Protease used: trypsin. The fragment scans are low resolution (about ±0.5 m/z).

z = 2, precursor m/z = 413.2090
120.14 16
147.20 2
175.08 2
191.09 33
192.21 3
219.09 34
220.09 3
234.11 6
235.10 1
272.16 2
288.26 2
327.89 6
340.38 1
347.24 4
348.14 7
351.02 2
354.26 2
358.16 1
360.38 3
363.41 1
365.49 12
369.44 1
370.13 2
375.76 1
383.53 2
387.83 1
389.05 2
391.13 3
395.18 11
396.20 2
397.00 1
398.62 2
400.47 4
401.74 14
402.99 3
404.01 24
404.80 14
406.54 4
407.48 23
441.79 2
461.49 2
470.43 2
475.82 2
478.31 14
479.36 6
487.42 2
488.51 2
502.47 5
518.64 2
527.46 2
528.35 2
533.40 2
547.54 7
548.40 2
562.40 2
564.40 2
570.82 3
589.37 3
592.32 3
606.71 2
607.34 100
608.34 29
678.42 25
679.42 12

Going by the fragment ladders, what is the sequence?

At charge 2+, a precursor m/z of 413.2090 gives a neutral mass of 824.403 Da.

y ions, from the C-terminus, starting at water plus a proton (19.018):
y2 234.11: +215.09 = a gap (could be K/Q + S, or N + T, in either order)
y3 347.24: +113.13 = L/I
y4 478.31: +131.07 = M
y5 607.34: +129.03 = E
y6 678.42: +71.08 = A
From the last y ion to the whole peptide (MH+): 146.99 = F

b series | from N-terminus | start H+ (1.007):
b2 219.09: +218.08 = a gap (could be A + F, or A + M(+15.99), or M + S, in either order)
b3 348.14: +129.05 = E
b5 592.32: +244.18 = a gap (could be D + E, or F + P, or L/I + M, or M(+15.99) + P, in either order)
Step from the last b ion to MH+ less water: 215.08 = a gap (could be K/Q + S, or N + T, in either order)

Combined: FAEML<gap 215.09>. These steps give only the mass of each gap. Read L as L or I.

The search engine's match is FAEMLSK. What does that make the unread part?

215.09 = SK (calculated 215.127)
Calculated mass 824.410 Da; observed 824.403 Da.

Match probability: 99%
Ion assignments: 234.11 -> y2+; 347.24 -> y3+; 478.31 -> y4+; 607.34 -> y5+; 678.42 -> y6+; 219.09 -> b2+; 348.14 -> b3+; 592.32 -> b5+; 589.37 -> y5-H2O+; 191.09 -> a2+; 404.01 -> precursor-H2O++; 608.34 -> y5+ isotope